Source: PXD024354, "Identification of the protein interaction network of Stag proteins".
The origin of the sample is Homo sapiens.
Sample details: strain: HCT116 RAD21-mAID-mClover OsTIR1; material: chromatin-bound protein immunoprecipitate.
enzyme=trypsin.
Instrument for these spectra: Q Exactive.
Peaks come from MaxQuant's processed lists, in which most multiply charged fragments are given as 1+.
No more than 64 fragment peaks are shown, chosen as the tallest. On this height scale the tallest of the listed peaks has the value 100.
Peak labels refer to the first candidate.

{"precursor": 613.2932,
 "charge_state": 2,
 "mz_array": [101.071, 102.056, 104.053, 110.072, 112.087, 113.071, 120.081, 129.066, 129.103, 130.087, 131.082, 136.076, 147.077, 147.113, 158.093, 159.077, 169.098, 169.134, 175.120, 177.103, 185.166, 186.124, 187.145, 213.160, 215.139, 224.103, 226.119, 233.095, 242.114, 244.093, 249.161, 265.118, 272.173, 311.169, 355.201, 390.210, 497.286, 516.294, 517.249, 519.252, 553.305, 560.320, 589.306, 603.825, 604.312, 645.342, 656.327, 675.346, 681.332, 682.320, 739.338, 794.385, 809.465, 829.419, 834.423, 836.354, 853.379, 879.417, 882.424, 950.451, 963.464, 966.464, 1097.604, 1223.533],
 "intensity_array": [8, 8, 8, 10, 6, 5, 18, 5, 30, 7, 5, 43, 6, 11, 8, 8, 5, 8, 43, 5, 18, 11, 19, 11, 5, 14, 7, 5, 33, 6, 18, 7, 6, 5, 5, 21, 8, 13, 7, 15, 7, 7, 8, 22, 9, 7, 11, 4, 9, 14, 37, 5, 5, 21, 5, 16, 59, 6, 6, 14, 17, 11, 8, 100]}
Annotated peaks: 175.120 (y1+ +R), 390.210 (y4+ +GTG), 519.252 (y5+ +E), 682.320 (y6+ +Y), 739.338 (y7+ +G), 853.379 (y8+ +N), 966.464 (y9+ +I), 159.077 (b2+ +AS), 158.093 (y1-NH3+), 836.354 (y8-NH3+), 242.114 (b3-H2O+), 355.201 (b4-H2O+), 131.082 (a2+), 102.056 (immonium E), 112.087 (immonium R-NH3), 136.076 (immonium Y)
Best hit: ASTINGYEGTGR
Estimated probability: 0.99
Modifications: none
Formula: C50H80N16O20
Precursor error: -1.3 ppm
Explained intensity: 37%
Bond coverage: 8 of 11
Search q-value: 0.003
Species: Homo sapiens
Measured neutral mass: 1224.572 Da
Residues the ladder does not order: A1-S2, G9-G11